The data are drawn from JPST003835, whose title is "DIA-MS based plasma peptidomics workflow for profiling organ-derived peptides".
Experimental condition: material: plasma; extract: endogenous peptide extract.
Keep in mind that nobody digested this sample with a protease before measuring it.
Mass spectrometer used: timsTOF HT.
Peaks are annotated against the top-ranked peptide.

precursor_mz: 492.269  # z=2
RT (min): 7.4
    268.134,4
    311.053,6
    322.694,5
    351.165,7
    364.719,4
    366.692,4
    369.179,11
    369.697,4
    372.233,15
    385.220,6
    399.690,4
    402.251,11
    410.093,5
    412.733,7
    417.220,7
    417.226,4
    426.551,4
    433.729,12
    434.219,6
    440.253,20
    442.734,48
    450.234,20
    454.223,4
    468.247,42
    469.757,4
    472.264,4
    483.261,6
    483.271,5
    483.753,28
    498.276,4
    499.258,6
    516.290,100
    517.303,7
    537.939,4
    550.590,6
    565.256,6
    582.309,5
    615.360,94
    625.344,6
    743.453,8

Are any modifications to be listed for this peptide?
Yes, the following: cyclisation to pyroglutamate on the N-terminus.

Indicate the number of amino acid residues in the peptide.
Residues: 8.

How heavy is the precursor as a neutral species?
982.523 Da = 2 × (m/z − 1.00728).

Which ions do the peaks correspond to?
y3 402.251; y4 516.290; y5 615.360; y6 743.453; y6(2+) 372.233; b3 369.179; b4 468.247; b7(2+) 433.729; y3-NH3 385.220; b3-H2O 351.165; b4-H2O 450.234; a4 440.253; parent-H2O(2+) 483.261; parent-NH3(2+) 483.753

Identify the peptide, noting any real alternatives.
#1 [-17.0265]-QEKVNQRV 99%

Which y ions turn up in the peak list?
y3, y4, y5 and y6.

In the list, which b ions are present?
b3, b4 and b7.

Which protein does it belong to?
Complement component C8 alpha chain (C8a, Q8K182), residues 21 to 28.

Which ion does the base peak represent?
The annotation at m/z 516.290 is y4, which stands for the last 4 residues (NQRV), charge 1+.